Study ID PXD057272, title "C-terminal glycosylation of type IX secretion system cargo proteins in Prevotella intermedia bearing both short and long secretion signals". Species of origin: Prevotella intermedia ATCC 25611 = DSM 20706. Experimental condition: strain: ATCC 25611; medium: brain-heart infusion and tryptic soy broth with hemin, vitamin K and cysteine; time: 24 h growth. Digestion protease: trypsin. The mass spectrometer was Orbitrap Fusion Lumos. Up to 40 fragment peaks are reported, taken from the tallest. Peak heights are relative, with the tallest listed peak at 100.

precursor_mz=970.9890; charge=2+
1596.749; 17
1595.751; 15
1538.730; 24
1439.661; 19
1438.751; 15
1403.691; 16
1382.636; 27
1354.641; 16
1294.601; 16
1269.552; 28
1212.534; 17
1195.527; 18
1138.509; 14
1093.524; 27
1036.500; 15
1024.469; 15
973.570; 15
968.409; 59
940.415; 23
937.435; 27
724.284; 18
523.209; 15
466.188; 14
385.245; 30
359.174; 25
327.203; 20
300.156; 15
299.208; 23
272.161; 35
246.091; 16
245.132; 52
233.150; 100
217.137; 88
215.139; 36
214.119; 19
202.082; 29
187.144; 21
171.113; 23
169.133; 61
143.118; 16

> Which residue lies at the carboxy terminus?
L/I = leucine or isoleucine.

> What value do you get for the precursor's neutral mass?
That works out to 1939.963 Da: (m/z − 1.00728) × 2.

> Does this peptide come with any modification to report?
Yes. Modification(s): carbamidomethylation on C8.

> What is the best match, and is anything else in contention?
LMNSGPAC[Carbamidomethyl]HPFGIGVGLTL
Confidence in the match: 99%

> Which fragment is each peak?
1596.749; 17 b16 isotope
1595.751; 15 b16
1538.730; 24 b15
1439.661; 19 b14
1438.751; 15 y14
1403.691; 16 n/a
1382.636; 27 b13
1354.641; 16 a13
1294.601; 16 n/a
1269.552; 28 b12
1212.534; 17 b11
1195.527; 18 n/a
1138.509; 14 n/a
1093.524; 27 n/a
1036.500; 15 n/a
1024.469; 15 n/a
973.570; 15 y10
968.409; 59 b9
940.415; 23 a9
937.435; 27 n/a
724.284; 18 n/a
523.209; 15 n/a
466.188; 14 PAC[Carbamidomethyl]H internal
385.245; 30 y4-H2O
359.174; 25 b3
327.203; 20 GIGV internal
300.156; 15 n/a
299.208; 23 n/a
272.161; 35 GLT internal
246.091; 16 MN internal
245.132; 52 b2
233.150; 100 y2
217.137; 88 a2
215.139; 36 y2-H2O
214.119; 19 GVG internal
202.082; 29 NS internal
187.144; 21 n/a
171.113; 23 GI internal
169.133; 61 n/a
143.118; 16 GI-CO internal